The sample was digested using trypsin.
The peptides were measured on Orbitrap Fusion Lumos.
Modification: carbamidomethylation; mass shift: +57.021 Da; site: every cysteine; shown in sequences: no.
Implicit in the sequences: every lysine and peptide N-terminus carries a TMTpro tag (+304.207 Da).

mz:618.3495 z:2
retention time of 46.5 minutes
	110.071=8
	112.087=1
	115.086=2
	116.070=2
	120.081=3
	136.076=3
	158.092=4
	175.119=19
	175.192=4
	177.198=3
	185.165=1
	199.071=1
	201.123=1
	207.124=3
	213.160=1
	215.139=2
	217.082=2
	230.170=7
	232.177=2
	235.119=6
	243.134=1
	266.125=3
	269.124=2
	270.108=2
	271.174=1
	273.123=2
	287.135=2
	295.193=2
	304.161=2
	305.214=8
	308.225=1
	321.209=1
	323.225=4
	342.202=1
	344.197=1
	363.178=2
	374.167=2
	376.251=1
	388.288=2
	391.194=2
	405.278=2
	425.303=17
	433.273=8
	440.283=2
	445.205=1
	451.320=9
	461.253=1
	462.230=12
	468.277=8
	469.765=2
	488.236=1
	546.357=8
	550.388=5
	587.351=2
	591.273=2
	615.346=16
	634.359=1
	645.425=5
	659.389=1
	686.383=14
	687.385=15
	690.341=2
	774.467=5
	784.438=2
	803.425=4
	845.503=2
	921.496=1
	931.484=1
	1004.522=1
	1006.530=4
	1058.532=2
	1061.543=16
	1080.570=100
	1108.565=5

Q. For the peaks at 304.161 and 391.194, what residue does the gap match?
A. The match is serine (S): gap 87.033, residue mass 87.032.

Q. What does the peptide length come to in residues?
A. 8 residues long.

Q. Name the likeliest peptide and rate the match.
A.
1) QLVEASER, very strong, 99%

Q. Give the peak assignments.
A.
* 175.119 = y1
* 304.161 = y2
* 391.194 = y3
* 462.230 = y4
* 591.273 = y5
* 690.341 = y6
* 803.425 = y7
* 433.273 = b1
* 546.357 = b2
* 645.425 = b3
* 774.467 = b4
* 845.503 = b5
* 158.092 = y1-NH3
* 287.135 = y2-NH3
* 374.167 = y3-NH3
* 445.205 = y4-NH3
* 405.278 = a1
* 342.202 = LVE internal
* 112.087 = Imm-R-NH3
* 305.214 = cleaved tag

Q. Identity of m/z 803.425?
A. At m/z 803.425: y7, corresponding to the last 7 residues (LVEASER), charge 1+.

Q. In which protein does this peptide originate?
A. Serine/threonine-protein kinase MRCK beta (Cdc42bpb, Q7TT50), residues 548 to 555.

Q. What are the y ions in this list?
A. y1, y2, y3, y4, y5, y6 and y7.